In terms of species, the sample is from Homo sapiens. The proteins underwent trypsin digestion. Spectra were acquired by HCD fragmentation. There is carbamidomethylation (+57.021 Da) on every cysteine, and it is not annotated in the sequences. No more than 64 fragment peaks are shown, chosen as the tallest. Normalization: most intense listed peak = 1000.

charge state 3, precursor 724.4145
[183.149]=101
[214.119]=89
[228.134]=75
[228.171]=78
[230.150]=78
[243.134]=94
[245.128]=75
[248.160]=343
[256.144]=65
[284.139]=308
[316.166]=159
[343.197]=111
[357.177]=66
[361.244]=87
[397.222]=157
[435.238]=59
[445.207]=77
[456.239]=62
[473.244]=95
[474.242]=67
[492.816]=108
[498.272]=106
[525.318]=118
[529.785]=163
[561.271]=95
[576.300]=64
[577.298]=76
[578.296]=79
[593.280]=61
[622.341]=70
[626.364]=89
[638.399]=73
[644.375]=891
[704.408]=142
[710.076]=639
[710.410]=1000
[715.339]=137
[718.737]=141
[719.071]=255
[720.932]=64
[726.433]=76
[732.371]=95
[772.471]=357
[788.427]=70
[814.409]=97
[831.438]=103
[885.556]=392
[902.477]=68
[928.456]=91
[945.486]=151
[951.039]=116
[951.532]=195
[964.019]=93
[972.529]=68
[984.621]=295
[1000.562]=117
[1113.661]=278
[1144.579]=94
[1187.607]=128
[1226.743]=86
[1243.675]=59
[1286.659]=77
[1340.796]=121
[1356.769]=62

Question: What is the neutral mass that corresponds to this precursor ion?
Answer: Neutral mass = 3 × (m/z − 1.00728) = 2170.222 Da.

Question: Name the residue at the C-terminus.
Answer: Residue: lysine (K).

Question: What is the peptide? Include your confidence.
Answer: [+43.0058]-KVDMSKVNLEVIKPWITK
Posterior probability: 95%
Next best: none

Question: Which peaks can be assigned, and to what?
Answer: 214.119 int(VN), 228.134 int(NL), 228.171 int(KV), 230.150 y2-H2O, 243.134 int(LE), 248.160 y2, 256.144 int(PW-CO), 284.139 int(PW), 357.177 int(NLE), 361.244 y3, 397.222 int(PWI), 473.244 b8^2, 492.816 y8^2, 498.272 int(PWIT), 525.318 int(IKPW), 529.785 b9^2, 626.364 y5-H2O, 644.375 y5, 715.339 b6-NH3, 718.737 precursor-NH3^3, 719.071 precursor-NH3^3 isotope, 732.371 b6, 772.471 y6, 814.409 b7-NH3, 831.438 b7, 885.556 y7, 928.456 b8-NH3, 945.486 b8, 951.039 y16^2, 951.532 y16^2 isotope, 984.621 y8, 1000.562 y17^2, 1113.661 y9, 1187.607 b10, 1226.743 y10, 1340.796 y11

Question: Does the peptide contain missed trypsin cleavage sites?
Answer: 2, located after K1 and K6.